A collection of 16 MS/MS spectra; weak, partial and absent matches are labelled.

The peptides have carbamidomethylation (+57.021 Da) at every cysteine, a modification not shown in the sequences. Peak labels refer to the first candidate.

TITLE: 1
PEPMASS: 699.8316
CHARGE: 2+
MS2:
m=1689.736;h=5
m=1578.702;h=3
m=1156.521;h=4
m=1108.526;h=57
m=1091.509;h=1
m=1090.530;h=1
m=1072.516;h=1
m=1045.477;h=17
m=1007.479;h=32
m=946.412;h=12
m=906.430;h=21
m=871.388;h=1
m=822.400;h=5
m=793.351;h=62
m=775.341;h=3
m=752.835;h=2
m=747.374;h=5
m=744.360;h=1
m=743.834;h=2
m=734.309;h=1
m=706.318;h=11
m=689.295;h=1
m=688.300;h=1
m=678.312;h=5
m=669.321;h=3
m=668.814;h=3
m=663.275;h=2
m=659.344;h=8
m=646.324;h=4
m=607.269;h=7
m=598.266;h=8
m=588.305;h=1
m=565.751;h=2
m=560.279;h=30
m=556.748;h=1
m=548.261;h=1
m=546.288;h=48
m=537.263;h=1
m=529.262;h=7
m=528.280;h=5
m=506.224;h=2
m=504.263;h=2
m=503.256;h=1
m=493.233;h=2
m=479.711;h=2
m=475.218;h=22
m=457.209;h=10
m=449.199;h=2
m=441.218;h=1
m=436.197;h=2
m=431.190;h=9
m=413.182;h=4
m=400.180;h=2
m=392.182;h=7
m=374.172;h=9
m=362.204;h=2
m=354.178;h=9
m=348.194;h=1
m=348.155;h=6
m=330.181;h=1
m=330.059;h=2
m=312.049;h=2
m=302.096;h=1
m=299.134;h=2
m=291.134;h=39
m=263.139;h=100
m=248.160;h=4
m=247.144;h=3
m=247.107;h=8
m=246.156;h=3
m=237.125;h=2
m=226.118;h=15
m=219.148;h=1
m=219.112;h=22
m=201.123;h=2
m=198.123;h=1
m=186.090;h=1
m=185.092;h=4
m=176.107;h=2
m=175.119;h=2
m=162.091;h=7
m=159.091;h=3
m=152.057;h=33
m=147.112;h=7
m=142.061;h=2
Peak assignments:
y1: 147.112
y2: 248.160
y3: 362.204
y5: 546.288
y6: 706.318
y7: 793.351
y8: 906.430
y9: 1007.479
y10: 1108.526
b2: 291.134
b3: 392.182
b4: 493.233
y5-H2O: 528.280
y5-NH3: 529.262
y6-H2O: 688.300
y6-NH3: 689.295
y7-H2O: 775.341
y10-H2O: 1090.530
y10-NH3: 1091.509
b3-H2O: 374.172
b4-H2O: 475.218
b5-H2O: 588.305
a2: 263.139
internal PS: 185.092
internal IS: 201.123
internal PSN: 299.134
internal PSNT: 400.180
Assignment: [Delta:H(2)C(2)]-TYTTISCPSNTK, probability 70%; or something unlisted, probability 30%
Observed mass: 1397.649 Da

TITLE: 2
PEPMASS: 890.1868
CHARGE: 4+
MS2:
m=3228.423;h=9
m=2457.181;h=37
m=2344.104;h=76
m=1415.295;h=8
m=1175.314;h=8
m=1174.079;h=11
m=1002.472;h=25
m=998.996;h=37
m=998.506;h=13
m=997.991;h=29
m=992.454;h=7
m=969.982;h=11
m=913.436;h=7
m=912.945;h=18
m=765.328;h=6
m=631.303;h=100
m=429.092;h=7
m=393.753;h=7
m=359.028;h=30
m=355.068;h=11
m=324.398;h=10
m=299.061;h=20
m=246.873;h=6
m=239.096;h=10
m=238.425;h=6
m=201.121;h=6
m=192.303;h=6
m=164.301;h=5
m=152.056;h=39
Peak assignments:
y7: 631.303
y10: 1002.472
b17++: 912.945
b19++: 997.991
b22: 2344.104
b23: 2457.181
Assignment: ILGCRPVASVDHFN[Deamidated]ADALGYADLVEEIPTGGDGK, probability 45%; or something unlisted, probability 55%
Observed mass: 3556.718 Da

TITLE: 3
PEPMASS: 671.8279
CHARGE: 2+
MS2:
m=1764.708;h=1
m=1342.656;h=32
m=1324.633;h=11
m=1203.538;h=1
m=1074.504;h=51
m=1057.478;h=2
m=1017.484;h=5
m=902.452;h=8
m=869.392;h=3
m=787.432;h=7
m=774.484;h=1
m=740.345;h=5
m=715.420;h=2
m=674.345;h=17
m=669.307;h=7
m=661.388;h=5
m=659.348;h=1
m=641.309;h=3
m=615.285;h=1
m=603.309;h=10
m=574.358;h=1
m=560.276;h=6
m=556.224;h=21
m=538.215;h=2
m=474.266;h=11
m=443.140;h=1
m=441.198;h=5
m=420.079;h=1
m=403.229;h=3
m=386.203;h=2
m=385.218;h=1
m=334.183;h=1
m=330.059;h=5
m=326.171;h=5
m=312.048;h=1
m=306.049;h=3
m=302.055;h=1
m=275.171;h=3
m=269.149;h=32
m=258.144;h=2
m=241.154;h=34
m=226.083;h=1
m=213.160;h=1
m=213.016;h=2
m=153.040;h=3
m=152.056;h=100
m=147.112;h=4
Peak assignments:
y1: 147.112
y2: 275.171
y3: 403.229
y4: 474.266
y5: 603.309
y6: 674.345
y7: 787.432
y8: 902.452
y9: 1017.484
y10: 1074.504
y11: 1203.538
b2: 269.149
b3: 326.171
b4: 441.198
b5: 556.224
b6: 669.307
b7: 740.345
b8: 869.392
y2-NH3: 258.144
y3-H2O: 385.218
y3-NH3: 386.203
y10-NH3: 1057.478
b5-H2O: 538.215
a2: 241.154
a6: 641.309
Assignment: [Delta:H(2)C(2)]-LEGDDLAEAQQK, probability 75%; or something unlisted, probability 25%
Observed mass: 1341.641 Da

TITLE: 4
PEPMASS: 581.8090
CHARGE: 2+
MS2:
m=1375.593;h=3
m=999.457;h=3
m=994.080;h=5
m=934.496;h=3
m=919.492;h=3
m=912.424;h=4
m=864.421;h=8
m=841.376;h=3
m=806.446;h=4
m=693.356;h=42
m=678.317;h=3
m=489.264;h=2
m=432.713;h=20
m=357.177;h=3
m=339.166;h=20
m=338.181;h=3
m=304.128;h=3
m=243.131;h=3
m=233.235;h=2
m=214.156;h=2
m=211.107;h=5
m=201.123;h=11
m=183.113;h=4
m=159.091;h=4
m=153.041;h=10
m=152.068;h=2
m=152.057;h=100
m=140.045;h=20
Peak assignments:
y6: 693.356
y7: 806.446
y8: 934.496
b3: 357.177
y6-H2O++: 338.181
b2-H2O: 211.107
b3-H2O: 339.166
a2: 201.123
Assignment: EVQLPQSFSK, probability 80%; or something unlisted, probability 20%
Observed mass: 1161.603 Da

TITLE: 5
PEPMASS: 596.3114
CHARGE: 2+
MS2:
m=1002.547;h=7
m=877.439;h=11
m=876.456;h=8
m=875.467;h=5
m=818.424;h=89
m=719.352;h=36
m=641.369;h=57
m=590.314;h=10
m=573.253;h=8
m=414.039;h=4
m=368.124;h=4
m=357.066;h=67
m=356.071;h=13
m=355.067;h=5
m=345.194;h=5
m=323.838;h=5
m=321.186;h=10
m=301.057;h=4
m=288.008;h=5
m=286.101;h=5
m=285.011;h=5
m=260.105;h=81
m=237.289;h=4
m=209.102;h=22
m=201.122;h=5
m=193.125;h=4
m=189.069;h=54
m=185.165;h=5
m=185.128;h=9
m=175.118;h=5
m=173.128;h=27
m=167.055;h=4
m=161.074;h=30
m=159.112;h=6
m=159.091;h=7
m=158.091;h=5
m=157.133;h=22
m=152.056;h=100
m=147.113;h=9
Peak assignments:
y1: 147.113
y6: 590.314
y7: 719.352
y8: 818.424
y10: 1002.547
b2: 189.069
b3: 260.105
a2: 161.074
internal AI-CO: 157.133
internal AI: 185.128
Assignment: GMAIVEASDAVK picked at isotope +1, probability 99%
Intensity explained: 46% | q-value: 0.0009 | Source protein: Chromo domain-containing protein (cec-6, Q22430) | Organism: Caenorhabditis elegans | Observed mass: 1190.608 Da (M+1 peak)

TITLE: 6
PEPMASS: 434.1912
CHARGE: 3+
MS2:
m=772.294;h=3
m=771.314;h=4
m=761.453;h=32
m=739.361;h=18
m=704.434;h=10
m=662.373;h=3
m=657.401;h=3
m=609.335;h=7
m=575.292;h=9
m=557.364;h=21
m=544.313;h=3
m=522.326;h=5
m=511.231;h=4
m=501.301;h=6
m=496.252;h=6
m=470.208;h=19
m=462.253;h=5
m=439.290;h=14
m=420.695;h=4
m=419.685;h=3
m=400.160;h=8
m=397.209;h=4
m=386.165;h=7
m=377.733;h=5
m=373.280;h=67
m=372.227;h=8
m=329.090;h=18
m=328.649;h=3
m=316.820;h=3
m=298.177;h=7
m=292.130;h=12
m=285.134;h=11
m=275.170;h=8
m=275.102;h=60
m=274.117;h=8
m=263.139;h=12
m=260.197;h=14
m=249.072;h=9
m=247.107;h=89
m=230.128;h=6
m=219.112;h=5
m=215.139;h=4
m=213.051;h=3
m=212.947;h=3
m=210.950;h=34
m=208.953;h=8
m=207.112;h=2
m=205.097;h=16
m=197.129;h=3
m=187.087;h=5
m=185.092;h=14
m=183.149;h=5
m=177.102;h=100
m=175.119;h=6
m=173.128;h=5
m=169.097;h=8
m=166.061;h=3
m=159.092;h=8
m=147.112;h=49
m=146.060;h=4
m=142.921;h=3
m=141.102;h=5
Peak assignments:
y2: 249.072
b2: 285.134
b3: 400.160
b4++: 274.117
b6: 771.314
b6++: 386.165
b8++: 470.208
Assignment: FHDFHSPALDD, probability 65%; or something unlisted, probability 35%
Observed mass: 1299.552 Da

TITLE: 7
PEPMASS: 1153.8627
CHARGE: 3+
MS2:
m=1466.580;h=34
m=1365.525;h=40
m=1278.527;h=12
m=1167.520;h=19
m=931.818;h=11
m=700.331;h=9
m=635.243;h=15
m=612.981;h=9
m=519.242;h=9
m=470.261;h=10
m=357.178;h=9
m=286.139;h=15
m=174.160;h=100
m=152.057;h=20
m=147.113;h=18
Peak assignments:
y1: 147.113
y4: 519.242
y11: 1278.527
y12: 1365.525
y13: 1466.580
b3: 286.139
b5: 470.261
internal VQE: 357.178
Assignment: EGVIAVDAVAAEPDIVQENATSTDDANNEDQEK picked at isotope +2, probability 60%; or something unlisted, probability 40%
Observed mass: 3458.566 Da (M+2 peak)

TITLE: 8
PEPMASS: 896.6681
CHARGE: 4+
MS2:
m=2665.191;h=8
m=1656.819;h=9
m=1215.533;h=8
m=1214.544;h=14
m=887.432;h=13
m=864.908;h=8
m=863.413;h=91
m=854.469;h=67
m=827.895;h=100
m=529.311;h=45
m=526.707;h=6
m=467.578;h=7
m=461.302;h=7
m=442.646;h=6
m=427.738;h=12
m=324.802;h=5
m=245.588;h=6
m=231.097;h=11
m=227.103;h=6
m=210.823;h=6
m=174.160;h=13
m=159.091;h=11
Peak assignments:
y4: 529.311
y7: 854.469
y7++: 427.738
y15++: 827.895
y16++: 863.413
b11: 1214.544
internal PE: 227.103
internal ET: 231.097
W immonium: 159.091
Assignment: GNWGDQKDELAGETENIAPEGAESTEPEVPREK picked at isotope +1, probability 60%; or something unlisted, probability 40%
Observed mass: 3582.643 Da (M+1 peak)

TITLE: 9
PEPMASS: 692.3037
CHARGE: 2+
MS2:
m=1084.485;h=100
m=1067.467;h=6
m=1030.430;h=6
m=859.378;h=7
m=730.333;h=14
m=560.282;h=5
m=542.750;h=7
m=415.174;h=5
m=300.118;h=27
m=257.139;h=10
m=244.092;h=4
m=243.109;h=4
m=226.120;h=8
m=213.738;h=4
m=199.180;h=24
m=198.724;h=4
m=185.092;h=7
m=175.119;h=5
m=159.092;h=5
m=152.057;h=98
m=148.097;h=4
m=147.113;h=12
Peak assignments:
y1: 175.119
y5: 730.333
y6: 859.378
y8: 1084.485
y8++: 542.750
b2: 185.092
b3: 300.118
y8-NH3: 1067.467
internal PQ: 226.120
Assignment: PSDPQEYFNMR, probability 99%
Intensity explained: 50% | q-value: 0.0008 | Source protein: Lysine--tRNA ligase (kars-1, Q22099) | Organism: Caenorhabditis elegans | Observed mass: 1382.593 Da | Peptide ends: one end was not made by the enzyme

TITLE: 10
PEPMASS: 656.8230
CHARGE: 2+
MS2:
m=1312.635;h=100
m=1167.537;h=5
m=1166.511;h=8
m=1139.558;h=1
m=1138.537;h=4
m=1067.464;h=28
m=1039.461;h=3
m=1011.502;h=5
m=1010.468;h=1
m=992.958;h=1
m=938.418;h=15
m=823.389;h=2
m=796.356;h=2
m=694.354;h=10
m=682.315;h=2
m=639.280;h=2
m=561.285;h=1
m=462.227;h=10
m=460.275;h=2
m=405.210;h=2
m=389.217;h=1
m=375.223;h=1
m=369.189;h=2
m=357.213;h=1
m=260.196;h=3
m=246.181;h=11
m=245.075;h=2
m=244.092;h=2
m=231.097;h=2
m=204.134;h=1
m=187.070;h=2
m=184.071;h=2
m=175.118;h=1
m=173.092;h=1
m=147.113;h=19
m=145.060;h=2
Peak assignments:
y1: 147.113
y2: 246.181
y3: 375.223
b3: 369.189
b6: 694.354
b7: 823.389
b8: 938.418
b9: 1067.464
b10: 1166.511
y3-H2O: 357.213
a10: 1138.537
precursor: 1312.635
Assignment: [Delta:H(2)C(2)]-RGEPLDEDEVK, probability 75%; or something unlisted, probability 25%
Observed mass: 1311.631 Da

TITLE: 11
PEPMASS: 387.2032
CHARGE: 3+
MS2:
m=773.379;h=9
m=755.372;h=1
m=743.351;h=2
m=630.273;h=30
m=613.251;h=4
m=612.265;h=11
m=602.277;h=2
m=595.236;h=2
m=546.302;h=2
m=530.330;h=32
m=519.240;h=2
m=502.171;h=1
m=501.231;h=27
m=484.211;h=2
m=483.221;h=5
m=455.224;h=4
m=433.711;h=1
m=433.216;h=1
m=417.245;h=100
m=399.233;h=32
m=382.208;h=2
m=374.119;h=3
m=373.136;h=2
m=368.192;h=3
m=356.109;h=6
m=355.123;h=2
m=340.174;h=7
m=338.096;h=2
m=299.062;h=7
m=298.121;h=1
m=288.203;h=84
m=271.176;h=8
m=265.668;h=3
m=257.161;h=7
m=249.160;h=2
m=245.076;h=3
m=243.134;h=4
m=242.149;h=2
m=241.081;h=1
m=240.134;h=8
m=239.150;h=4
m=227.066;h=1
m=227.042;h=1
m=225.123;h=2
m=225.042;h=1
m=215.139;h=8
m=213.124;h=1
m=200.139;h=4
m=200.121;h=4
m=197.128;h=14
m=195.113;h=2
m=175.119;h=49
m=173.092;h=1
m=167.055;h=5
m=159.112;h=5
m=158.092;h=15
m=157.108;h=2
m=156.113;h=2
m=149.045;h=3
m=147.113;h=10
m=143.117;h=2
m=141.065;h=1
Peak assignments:
y1: 175.119
y2: 288.203
y3: 417.245
y4: 530.330
y4++: 265.668
b2: 257.161
b4: 501.231
b5: 630.273
b6: 743.351
y1-H2O: 157.108
y1-NH3: 158.092
y2-NH3: 271.176
y3-H2O: 399.233
y3-H2O++: 200.121
b2-H2O: 239.150
b2-NH3: 240.134
b3-H2O: 368.192
b4-H2O: 483.221
b5-H2O: 612.265
b5-NH3: 613.251
a5: 602.277
internal EL-CO: 215.139
internal EL-H2O: 225.123
internal ED-H2O: 227.066
internal EL: 243.134
internal ED: 245.076
internal QED-H2O: 355.123
internal EDE-H2O: 356.109
internal QED: 373.136
internal EDE: 374.119
Assignment: KQEDELEIR, probability 90%
Intensity explained: 82% | Observed mass: 1158.588 Da

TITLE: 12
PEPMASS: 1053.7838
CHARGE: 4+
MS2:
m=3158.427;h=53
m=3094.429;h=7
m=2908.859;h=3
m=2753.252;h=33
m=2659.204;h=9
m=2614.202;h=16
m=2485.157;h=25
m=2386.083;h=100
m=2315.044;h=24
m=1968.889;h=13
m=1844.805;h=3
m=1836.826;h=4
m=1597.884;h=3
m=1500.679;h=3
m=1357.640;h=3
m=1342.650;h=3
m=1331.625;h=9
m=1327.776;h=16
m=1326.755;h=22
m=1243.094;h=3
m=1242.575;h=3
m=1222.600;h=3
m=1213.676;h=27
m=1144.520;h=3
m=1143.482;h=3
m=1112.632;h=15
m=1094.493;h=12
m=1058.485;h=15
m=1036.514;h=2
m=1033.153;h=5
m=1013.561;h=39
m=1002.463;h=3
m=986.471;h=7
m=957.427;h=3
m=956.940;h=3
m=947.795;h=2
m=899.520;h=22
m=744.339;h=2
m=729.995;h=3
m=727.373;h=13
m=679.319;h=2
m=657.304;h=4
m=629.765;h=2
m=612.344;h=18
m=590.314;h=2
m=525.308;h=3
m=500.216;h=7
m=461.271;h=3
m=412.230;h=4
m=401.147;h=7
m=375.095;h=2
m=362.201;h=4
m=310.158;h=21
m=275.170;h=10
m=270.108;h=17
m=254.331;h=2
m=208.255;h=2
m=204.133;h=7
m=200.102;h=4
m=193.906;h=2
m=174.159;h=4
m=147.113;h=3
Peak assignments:
y1: 147.113
y2: 275.170
y3: 362.201
y4: 461.271
y5: 590.314
y8: 899.520
y9: 1013.561
y10: 1112.632
y11: 1213.676
y12: 1326.755
b17: 1968.889
b18++: 1058.485
b20: 2315.044
b21: 2386.083
b22: 2485.157
b22++: 1243.094
b23: 2614.202
internal AQ: 200.102
internal EWPS: 500.216
Assignment: TREWPSQPHEQTFTGEGFAQAVEGTIITVNPIVEVSQK picked at isotope +1, probability 90%
Intensity explained: 53% | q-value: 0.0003 | Source protein: Laminin subunit beta-1 (lam-1, O44565) | Organism: Caenorhabditis elegans | Observed mass: 4211.106 Da (M+1 peak)

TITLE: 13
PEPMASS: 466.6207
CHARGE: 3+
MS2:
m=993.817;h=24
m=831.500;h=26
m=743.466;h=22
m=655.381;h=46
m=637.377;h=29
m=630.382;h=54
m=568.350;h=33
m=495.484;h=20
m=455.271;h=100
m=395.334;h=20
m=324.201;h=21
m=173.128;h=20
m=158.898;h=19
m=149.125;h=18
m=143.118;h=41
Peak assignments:
y6: 630.382
y7: 743.466
b5: 455.271
b6: 568.350
b7: 655.381
b7-H2O: 637.377
Assignment: RAVAGLSLDAILAK, probability 90%
Intensity explained: 58% | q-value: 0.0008 | Source protein: Large ribosomal subunit protein eL24 (rpl-24, O01868) | Organism: Caenorhabditis elegans | Observed mass: 1396.840 Da | Peptide ends: one end was not made by the enzyme

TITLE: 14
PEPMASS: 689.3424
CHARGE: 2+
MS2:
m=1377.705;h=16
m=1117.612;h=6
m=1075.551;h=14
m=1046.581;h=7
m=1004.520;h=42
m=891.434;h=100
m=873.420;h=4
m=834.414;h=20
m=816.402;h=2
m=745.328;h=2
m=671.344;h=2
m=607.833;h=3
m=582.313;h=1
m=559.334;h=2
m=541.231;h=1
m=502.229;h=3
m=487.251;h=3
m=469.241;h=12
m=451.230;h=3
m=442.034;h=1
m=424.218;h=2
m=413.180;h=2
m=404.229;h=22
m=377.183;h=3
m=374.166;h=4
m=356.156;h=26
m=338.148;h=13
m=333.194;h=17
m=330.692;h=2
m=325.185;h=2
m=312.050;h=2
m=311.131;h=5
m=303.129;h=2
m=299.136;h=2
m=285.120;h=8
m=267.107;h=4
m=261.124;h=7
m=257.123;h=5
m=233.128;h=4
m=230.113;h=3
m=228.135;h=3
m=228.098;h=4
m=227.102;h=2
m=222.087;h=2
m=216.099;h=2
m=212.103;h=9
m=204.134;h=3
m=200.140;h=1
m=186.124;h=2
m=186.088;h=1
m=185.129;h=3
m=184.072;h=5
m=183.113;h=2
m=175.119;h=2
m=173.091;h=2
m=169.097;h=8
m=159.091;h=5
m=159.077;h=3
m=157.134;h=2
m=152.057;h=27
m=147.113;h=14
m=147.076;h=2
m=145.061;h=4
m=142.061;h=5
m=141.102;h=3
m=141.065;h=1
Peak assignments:
y1: 147.113
y2: 204.134
y7: 891.434
y8: 1004.520
y9: 1075.551
b2: 216.099
b3: 303.129
b4: 374.166
b5: 487.251
y2-H2O: 186.124
y3-H2O: 333.194
y7-H2O: 873.420
b3-H2O: 285.120
b4-H2O: 356.156
b5-H2O: 469.241
internal SA-H2O: 141.065
internal AL-CO: 157.134
internal SA: 159.077
internal AL: 185.129
internal ETYF: 541.231
Assignment: TNSALETYFFGK, probability 90%
Intensity explained: 53% | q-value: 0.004 | Source protein: Calcium uptake protein 1 homolog, mitochondrial (micu-1, Q95PZ2) | Organism: Caenorhabditis elegans | Observed mass: 1376.670 Da | Peptide ends: one end was not made by the enzyme

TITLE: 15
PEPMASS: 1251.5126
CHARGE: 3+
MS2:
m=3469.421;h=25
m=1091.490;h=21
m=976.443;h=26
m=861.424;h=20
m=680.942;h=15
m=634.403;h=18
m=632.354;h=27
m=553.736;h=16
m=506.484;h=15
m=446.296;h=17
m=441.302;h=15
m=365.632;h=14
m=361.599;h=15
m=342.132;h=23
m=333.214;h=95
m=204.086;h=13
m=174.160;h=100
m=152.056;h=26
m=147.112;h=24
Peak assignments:
y1: 147.112
y3: 333.214
y4: 446.296
y6: 632.354
y9: 861.424
y10: 976.443
y11: 1091.490
Assignment: TVQQNTTENPDEIDLDEDDDDEEDDGGDADISVK picked at isotope +1, probability 55%; or something unlisted, probability 45%
Observed mass: 3751.516 Da (M+1 peak)

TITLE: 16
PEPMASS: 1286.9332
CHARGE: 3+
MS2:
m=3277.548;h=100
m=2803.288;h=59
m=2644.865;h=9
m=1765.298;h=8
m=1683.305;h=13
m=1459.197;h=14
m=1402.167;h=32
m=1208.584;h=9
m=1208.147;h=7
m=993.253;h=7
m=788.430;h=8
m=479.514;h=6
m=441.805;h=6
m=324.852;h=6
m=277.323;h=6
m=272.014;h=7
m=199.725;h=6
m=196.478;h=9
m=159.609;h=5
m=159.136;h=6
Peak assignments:
y6: 788.430
y25: 2803.288
y25++: 1402.167
y29: 3277.548
Assignment: IGCYSPTYISADDTMPGIEILDEQADVDNLTERR picked at isotope +1, probability 30%; or IGCYSPTYISADDTMPGIEILDEQADVDN[Deamidated]LTERR, probability 15%; or IGCYSPTYISADDTMPGIEILDEQ[Deamidated]ADVDNLTERR, probability 15%; or something unlisted, probability 40%
Observed mass: 3857.778 Da (M+1 peak)

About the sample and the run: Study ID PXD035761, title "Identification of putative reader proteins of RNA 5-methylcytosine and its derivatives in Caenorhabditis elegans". Sample: Caenorhabditis elegans. The protease used was trypsin. The mass spectrometer was Q Exactive. The peak lists were processed by MaxQuant, which moves fragments of known charge to their 1+ m/z.